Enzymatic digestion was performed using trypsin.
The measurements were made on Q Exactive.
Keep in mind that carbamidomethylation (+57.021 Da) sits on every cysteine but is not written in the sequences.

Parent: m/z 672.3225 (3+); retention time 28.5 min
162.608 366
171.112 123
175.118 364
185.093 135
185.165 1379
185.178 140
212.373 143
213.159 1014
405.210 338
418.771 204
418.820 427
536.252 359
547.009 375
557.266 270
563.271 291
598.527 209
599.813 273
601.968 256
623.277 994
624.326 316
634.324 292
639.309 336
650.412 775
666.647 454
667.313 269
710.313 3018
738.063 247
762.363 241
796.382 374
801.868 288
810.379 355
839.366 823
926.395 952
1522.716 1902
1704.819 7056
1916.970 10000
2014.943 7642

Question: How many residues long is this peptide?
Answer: 17 amino acid residues.

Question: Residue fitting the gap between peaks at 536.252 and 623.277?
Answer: For a gap of 87.025, the match is serine (S), with residue mass 87.032.

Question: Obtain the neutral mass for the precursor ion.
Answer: Taking the proton mass 1.00728 off the m/z and then multiplying by 3 gives 2013.946 Da.

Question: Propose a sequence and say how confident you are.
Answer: LVIS[Phospho]PKKENSESSMTER
Assignment confidence: 99%
Next best: n/a

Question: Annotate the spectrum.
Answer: 175.12 -> y1+, 185.17 -> a2+, 213.16 -> b2+, 405.21 -> y3+, 536.25 -> y4+, 623.28 -> y5+, 666.65 -> prec-NH3+++, 710.31 -> y6+, 796.38 -> y14-H3PO4++, 839.37 -> y7+, 926.40 -> y8+, 1522.72 -> y13+, 1704.82 -> y15-H3PO4+, 2014.94 -> prec+

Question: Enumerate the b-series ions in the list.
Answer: b2.